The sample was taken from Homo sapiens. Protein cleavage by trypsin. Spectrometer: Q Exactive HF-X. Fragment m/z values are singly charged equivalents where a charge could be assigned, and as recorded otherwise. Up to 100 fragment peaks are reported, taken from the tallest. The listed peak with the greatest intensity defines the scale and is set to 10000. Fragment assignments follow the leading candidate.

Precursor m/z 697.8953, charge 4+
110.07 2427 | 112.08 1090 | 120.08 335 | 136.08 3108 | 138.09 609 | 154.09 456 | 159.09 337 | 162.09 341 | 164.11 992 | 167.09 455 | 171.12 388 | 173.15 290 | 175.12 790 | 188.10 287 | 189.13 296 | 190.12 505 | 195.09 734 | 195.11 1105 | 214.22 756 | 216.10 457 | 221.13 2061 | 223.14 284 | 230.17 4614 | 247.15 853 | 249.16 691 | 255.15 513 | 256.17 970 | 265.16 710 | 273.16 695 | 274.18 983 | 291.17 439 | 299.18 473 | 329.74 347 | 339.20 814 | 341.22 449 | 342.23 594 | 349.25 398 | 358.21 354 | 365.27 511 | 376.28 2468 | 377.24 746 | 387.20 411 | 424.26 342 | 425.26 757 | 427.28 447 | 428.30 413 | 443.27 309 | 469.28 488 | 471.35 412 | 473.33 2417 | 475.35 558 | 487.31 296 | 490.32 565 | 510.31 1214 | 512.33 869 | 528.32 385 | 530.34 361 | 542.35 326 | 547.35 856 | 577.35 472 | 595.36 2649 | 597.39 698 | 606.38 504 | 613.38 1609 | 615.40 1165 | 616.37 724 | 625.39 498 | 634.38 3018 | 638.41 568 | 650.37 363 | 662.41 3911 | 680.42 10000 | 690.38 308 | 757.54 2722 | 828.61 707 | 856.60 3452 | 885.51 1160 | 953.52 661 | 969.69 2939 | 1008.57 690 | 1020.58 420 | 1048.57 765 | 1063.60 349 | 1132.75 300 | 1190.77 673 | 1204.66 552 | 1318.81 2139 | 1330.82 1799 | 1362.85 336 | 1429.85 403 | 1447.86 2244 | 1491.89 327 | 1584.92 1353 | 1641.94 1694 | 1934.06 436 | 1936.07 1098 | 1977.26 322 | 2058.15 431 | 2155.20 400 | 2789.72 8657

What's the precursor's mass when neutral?
2787.552 Da, the result of (m/z minus 1.00728) times 4.

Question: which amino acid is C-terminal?
K (lysine).

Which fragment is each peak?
[(376.28, "y1 +K[TMT6plex]"), (1132.75, "y6"), (1318.81, "y8 +EG"), (1447.86, "y9 +E"), (1584.92, "y10 +H"), (1641.94, "y11 +G"), (2058.15, "y15"), (2155.20, "y16 +P"), (377.24, "b1 +[TMT6plex]-F"), (490.32, "b2 +I"), (547.35, "b3 +G"), (634.38, "b4 +S"), (885.51, "b7 +PPG"), (1048.57, "b8 +Y"), (1204.66, "b10 +VG"), (1429.85, "y9-H2O"), (1020.58, "y15-H2O++"), (616.37, "b4-H2O"), (349.25, "a1"), (606.38, "a4"), (110.07, "Imm-H"), (120.08, "Imm-F"), (136.08, "Imm-Y"), (230.17, "cleaved tag")]

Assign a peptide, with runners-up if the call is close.
[TMT6plex]-FIGSPPGYVGHEEGGQLTK[TMT6plex]K[TMT6plex] (near certain, 99%)

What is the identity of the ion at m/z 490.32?
The peak at m/z 490.32 is the ion b2, which here means the first 2 residues (FI), charge 1+.

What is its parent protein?
Mitochondrial disaggregase (CLPB, Q9H078), residues 423 to 442.

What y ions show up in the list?
y1, y6, y8, y9, y10, y11, y15 and y16.

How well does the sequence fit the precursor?
Using the theoretical m/z of 697.8955, one obtains an error of -0.3 ppm.